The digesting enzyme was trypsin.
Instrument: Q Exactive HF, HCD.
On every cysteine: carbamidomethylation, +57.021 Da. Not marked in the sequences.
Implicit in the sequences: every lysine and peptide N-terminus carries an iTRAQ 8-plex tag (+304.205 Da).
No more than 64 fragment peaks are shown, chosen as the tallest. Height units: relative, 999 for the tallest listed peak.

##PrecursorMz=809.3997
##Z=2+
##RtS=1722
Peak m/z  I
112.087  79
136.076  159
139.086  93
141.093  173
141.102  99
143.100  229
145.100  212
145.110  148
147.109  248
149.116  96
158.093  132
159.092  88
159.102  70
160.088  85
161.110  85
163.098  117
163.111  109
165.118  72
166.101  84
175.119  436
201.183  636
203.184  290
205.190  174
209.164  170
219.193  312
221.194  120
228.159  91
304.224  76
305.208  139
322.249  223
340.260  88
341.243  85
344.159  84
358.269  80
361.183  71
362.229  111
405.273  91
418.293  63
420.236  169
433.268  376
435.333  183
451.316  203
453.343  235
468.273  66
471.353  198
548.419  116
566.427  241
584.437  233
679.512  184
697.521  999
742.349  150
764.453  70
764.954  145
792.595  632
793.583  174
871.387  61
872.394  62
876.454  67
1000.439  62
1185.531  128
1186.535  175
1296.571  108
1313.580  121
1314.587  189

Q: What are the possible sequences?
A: QWQEAFYGER
Chance of being right: 0.99

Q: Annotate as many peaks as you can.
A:
- y1, 175.119
- b1, 433.268
- y9+i, 1186.535
- imm(Y), 136.076
- y6, 742.349
- y1-NH3, 158.093
- y9, 1185.531
- a1, 405.273
- imm(W), 159.092
- y3-NH3, 344.159
- imm(R-NH3), 112.087
- y3, 361.183
- b4, 876.454
- y7+i, 872.394
- y7, 871.387

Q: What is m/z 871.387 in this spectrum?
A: The peak at m/z 871.387 is y7: the last 7 residues (EAFYGER), charge 1+.

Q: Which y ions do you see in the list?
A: y1, y3, y6, y7 and y9.